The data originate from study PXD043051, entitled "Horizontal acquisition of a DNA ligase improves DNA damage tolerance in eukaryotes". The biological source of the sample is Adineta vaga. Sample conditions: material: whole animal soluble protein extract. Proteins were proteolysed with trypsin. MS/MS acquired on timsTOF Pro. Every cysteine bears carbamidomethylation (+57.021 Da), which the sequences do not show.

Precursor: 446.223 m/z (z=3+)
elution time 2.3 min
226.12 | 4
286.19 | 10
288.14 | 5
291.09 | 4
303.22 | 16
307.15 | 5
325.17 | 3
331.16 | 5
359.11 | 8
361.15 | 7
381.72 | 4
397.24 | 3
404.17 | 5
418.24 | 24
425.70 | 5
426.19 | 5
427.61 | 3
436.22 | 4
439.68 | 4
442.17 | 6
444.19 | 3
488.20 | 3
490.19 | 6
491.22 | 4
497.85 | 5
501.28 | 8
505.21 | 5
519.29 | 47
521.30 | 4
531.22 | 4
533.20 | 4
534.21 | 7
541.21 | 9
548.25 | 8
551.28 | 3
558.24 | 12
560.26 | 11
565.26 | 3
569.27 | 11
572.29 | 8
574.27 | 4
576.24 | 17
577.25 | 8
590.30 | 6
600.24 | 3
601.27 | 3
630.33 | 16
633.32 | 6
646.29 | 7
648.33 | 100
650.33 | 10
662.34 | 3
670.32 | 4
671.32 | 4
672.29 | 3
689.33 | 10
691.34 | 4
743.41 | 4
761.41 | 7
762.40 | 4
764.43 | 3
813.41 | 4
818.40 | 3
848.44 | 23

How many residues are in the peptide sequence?
11 residues.

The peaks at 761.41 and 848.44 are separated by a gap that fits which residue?
A gap of 87.03 fits serine (S), residue mass 87.03.

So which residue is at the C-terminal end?
R, arginine.

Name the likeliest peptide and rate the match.
1. AKECSIETDKR [confident]

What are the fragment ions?
286.19 -> y2-17, 303.22 -> y2, 361.15 -> int CSI, 418.24 -> y3, 490.19 -> int ECSI, 501.28 -> y4-18, 505.21 -> int KECS, 519.29 -> y4, 548.25 -> a5, 558.24 -> b5-18, 560.26 -> y9-18^2, 569.27 -> y9^2, 576.24 -> b5, 630.33 -> y5-18, 633.32 -> y10^2, 648.33 -> y5, 671.32 -> b6-18, 672.29 -> b6-17, 689.33 -> b6, 743.41 -> y6-18, 761.41 -> y6, 848.44 -> y7

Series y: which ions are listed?
y2, y3, y4, y5, y6, y7, y9 and y10.

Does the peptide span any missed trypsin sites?
2, C-terminal to K2 and K10.

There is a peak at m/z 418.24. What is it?
mz=418.24; ion=y3; description=the last 3 residues (DKR), charge 1+